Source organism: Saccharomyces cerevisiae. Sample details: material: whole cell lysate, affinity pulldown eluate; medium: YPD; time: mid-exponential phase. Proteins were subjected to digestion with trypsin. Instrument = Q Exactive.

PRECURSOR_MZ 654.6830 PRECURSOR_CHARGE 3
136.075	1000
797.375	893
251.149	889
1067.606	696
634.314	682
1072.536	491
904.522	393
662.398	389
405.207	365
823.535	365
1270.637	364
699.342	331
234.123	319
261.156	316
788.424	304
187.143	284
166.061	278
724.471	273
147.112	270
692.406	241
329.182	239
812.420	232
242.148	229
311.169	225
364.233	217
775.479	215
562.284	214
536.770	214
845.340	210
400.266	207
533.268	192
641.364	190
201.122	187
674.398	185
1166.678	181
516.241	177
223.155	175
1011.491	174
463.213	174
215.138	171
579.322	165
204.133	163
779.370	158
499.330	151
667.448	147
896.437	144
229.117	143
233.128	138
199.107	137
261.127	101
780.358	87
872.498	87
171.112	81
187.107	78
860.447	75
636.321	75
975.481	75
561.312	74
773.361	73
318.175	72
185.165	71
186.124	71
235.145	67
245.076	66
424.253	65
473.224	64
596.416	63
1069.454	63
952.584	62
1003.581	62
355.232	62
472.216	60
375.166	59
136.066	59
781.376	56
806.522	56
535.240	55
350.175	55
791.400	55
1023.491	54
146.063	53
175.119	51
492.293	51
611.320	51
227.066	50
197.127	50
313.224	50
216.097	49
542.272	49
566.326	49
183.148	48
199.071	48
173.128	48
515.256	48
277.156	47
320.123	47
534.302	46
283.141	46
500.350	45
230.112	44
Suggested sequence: IHLQSLPTPYLHVSDGGK 99%
Error: -5.0 ppm
Cleavages seen: 14 of 17
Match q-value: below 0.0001
Source protein: Ferulic acid decarboxylase 1 (FDC1, Q03034)
Residues: 134-151
Taxon: Saccharomyces cerevisiae
Order not shown by the fragments: I1-H2, P7-T8, S14-D15
Annotation: immonium Y 136.075, y1 147.112, y2-H2O 186.124, y2-NH3 187.107, y2 204.133, a2 223.155, b2 251.149, y3 261.156, int(LQS-H2O) 311.169, int(LQS) 329.182, y7^2+ 350.175, b3 364.233, y5 463.213, b4 492.293, y10^2+ 536.770, b5-H2O 561.312, y6 562.284, b5 579.322, b6-H2O 674.398, b6 692.406, y7 699.342, y15-NH3^2+ 791.400, y8 812.420, b8-H2O 872.498, y9 975.481, y10 1072.536, y12 1270.637